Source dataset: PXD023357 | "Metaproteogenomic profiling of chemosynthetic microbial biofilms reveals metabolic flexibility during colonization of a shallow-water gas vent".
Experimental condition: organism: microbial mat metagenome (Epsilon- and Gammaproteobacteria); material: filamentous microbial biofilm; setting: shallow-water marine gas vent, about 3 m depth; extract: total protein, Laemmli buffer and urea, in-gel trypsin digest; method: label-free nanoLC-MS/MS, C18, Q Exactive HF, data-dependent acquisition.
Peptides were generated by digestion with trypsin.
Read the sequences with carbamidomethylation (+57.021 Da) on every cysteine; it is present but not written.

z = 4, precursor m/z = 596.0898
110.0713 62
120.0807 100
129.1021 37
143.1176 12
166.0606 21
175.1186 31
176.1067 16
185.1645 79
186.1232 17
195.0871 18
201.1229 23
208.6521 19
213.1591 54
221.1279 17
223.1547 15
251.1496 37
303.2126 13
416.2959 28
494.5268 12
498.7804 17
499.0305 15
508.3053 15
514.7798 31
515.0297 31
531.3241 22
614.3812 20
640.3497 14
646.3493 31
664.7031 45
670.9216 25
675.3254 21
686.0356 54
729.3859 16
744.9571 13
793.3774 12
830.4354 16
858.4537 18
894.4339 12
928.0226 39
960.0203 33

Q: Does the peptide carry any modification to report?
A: Yes, it has oxidation on M15.

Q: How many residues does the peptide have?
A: It contains 20 residues.

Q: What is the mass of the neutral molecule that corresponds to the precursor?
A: M = (m/z − 1.00728) × 4 = 2380.330 Da.

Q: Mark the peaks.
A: y1 +R (175.12), y2 +K (303.21), y3 +L (416.30), y3^2 (208.65), y4 +D (531.32), y5 +D (646.35), y6 +M[Oxidation] (793.38), y7 +T (894.43), y16^2 (960.02), y16^3 (640.35), y17^3 +H (686.04), y17^4 (514.78), b2 +LV (213.16), b11^2 (614.38), b12^2 +I (670.92), y6-CH4SO (729.39), y7-CH4SO (830.44), y16-CH4SO^2 (928.02), a2 (185.16), int(HG) (195.09), int(IH-CO) (223.15), int(IH) (251.15), H immonium (110.07), F immonium (120.08), y17^4 isotope (515.03)

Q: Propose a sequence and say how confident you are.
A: LVIHGLVERPLIFTM[Oxidation]DDLKR
Assignment confidence: 99%
Other contenders: none in contention